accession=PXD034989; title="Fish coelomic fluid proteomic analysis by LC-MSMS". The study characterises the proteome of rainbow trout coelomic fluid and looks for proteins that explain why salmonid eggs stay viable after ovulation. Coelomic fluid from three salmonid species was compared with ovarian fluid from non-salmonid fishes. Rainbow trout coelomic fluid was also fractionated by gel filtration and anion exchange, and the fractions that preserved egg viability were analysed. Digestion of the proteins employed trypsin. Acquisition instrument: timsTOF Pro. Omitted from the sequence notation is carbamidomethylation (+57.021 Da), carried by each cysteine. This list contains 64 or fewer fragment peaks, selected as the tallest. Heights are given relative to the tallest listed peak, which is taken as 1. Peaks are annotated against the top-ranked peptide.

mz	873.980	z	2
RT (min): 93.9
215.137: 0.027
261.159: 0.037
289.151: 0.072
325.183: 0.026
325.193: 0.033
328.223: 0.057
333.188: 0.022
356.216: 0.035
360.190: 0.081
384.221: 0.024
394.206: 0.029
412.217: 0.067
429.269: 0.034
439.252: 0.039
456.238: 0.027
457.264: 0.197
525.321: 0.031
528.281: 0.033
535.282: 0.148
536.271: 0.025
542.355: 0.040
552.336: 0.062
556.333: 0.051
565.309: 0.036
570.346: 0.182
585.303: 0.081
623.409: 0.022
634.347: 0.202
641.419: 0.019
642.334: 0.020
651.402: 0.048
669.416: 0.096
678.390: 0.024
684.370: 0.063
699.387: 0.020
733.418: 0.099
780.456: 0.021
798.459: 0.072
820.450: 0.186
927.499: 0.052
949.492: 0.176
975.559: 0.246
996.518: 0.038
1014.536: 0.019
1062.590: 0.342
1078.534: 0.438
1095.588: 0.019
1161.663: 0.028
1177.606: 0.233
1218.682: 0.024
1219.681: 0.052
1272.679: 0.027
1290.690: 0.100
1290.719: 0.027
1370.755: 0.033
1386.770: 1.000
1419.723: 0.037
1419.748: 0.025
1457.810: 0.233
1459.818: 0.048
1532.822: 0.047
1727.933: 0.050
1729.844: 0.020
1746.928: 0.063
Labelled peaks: b2+ = 215.14 | b3+ = 328.22 | y3+ = 333.19 | internal LLE = 356.22 | a4+ = 429.27 | b4-H2O+ = 439.25 | b4+ = 457.26 | y5+ = 535.28 | a5+ = 542.36 | b5-H2O+ = 552.34 | b5+ = 570.35 | y6+ = 634.35 | a6+ = 641.42 | b6-H2O+ = 651.40 | b6+ = 669.42 | y7+ = 733.42 | b7-H2O+ = 780.46 | b7+ = 798.46 | y8+ = 820.45 | b8+ = 927.50 | y9+ = 949.49 | b9-H2O+ = 996.52 | b9+ = 1014.54 | y10+ = 1078.53 | b10-H2O+ = 1095.59 | y11+ = 1177.61 | y12-H2O+ = 1272.68 | y12+ = 1290.69 | y13+ = 1419.72 | y14+ = 1532.82
Candidate: TLLELVEESVVTTASR
Reliability: high
PTMs: none | Chemical formula: C75H131N19O28 | Calculated mass: 1745.9411 Da | Intensity explained: 48% | Backbone bonds with an ion: 11 of 15 | Measured neutral mass: 1745.945 Da | Residues the ladder does not order: T1-L2, A14-R16